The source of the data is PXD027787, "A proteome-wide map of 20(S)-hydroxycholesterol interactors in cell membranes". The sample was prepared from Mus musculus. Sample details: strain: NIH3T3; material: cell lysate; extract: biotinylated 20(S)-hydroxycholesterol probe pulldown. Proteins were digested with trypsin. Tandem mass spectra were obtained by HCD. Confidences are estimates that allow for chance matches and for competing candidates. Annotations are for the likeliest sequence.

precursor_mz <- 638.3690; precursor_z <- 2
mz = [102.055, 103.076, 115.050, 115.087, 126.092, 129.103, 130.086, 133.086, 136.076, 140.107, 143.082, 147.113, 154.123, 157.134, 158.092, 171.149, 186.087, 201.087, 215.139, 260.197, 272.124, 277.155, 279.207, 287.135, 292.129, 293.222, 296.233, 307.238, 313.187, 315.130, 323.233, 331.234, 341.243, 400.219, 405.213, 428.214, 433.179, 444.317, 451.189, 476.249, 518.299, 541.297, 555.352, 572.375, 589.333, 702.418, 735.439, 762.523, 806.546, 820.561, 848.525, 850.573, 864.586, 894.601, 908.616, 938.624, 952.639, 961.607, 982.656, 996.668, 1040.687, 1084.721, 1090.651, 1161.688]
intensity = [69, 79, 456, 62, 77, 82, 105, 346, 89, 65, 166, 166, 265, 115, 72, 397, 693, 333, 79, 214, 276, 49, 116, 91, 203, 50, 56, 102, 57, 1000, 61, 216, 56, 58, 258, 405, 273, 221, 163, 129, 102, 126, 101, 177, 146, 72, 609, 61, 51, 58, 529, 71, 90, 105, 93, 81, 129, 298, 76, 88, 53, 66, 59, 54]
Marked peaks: 102.055 is imm E, 115.050 is b1, 129.103 is y1-H2O, 130.086 is y1-NH3, 136.076 is imm Y, 147.113 is y1, 158.092 is a2, 186.087 is b2, 201.087 is int AE, 260.197 is y2, 277.155 is int LY, 287.135 is a3, 292.129 is int YQ, 313.187 is int QLA, 315.130 is b3, 331.234 is y3, 400.219 is a4, 405.213 is int LYQ, 428.214 is b4, 444.317 is y4, 476.249 is int YQLA, 518.299 is int ILYQ, 541.297 is b5, 555.352 is y5-NH3, 572.375 is y5, 735.439 is y6, 848.525 is y7, 961.607 is y8, 1090.651 is y9, 1161.688 is y10
Proposed peptide: [Carbamyl]-AAEILYQLALK [good]
Modifications: carbamylation on the N-terminus | Formula: C59H98N14O17 | Calculated mass: 1274.7234 Da | Precursor mass error: +0.0 ppm | Backbone bonds with an ion: 10 of 10 | Protein: Alpha-mannosidase 2 (Man2a1, P27046) | Neutral mass: 1274.723 Da